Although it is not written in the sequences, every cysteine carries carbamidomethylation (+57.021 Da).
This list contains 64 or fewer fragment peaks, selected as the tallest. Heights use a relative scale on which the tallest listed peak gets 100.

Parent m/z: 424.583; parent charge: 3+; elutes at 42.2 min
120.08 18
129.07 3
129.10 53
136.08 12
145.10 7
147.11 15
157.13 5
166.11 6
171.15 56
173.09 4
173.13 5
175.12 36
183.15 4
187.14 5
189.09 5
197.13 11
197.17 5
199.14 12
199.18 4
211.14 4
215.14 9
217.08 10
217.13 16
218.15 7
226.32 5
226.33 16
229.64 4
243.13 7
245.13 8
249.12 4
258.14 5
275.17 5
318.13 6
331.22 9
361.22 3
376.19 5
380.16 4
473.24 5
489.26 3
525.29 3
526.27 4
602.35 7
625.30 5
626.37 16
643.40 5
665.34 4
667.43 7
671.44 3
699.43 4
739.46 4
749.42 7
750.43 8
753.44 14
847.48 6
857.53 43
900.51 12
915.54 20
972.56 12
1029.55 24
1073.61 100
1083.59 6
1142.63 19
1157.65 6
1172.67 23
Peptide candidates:
  VVTDTLAQIRR - probable, 90%
Modified residues: none
Molecular formula: C54H98N18O17
Monoisotopic mass: 1270.7357 Da
Explained intensity: 48%
Bonds covered: 7 of 10
Ion assignments:
y2^2+: 166.11
a2: 171.15
y1: 175.12
int(TL-CO): 187.14
int(TD-CO): 189.09
int(TL-H2O): 197.13
b2: 199.14
int(TL): 215.14
int(TD): 217.08
int(TDT): 318.13
y2: 331.22
y5-NH3: 626.37
y5: 643.40
y6-NH3: 739.46
y7: 857.53
y8: 972.56
y9: 1073.61
y10: 1172.67
Probable co-eluting peptide: PFLDVQK, charge 2, m/z 423.74; its peaks: y1 147.11, b2 245.13, y2 275.17, b4 473.24, y4 489.26, y5 602.35, y6 749.42

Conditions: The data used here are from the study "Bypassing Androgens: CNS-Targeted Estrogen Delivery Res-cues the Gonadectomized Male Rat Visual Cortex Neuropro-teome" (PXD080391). The material is from Rattus norvegicus. Experimental condition: strain: Brown Norway; material: visual cortex; treatment: orchiectomy. Enzyme: trypsin. For these measurements the instrument was Orbitrap Exploris 480.